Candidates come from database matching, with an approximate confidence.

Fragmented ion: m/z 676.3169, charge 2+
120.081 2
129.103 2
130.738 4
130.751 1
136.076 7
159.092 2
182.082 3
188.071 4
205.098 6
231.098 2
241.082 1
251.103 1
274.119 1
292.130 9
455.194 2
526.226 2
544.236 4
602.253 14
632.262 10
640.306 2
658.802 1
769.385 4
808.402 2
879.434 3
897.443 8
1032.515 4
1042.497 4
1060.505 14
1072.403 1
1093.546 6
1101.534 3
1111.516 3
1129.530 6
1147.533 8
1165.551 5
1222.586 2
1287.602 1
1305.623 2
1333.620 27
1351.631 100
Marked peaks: 205.098 y1 +W, 292.130 y2 +S, 455.194 y3 +Y, 808.402 y6 +PKQ, 1093.546 y8 +ER, 1222.586 y9 +E, 544.236 b4, 769.385 b6 +PK, 897.443 b7 +Q, 1060.505 b8 +Y, 1147.533 b9 +S, 274.119 y2-H2O, 241.082 b2-H2O, 526.226 b4-H2O, 879.434 b7-H2O, 1042.497 b8-H2O, 1129.530 b9-H2O, 231.098 a2, 1032.515 a8, 1351.631 p, 136.076 immonium Y, 159.092 immonium W
Peptide: EEERPKQYSW
Match probability: 99%
Precursor error: -0.9 ppm
Matched intensity: 69%
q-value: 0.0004
From protein: Protein XRP2 (RP2, O75695)
Position in protein: 20-29
Species: Homo sapiens

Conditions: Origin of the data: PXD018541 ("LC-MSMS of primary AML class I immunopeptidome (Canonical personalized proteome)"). Sample origin: Homo sapiens. About 98 million thawed leukemic blasts were snap-frozen. MHC class I peptides were immunopurified and analysed by label-free LC-MS/MS on a Q Exactive HF, mostly in two technical replicates per sample. Sample details: material: xenograft tumor from NSG mouse; clinical group: acute myeloid leukemia; extract: MHC class I peptides. The experiment did not involve protease digestion of the sample. Acquired on Q Exactive HF.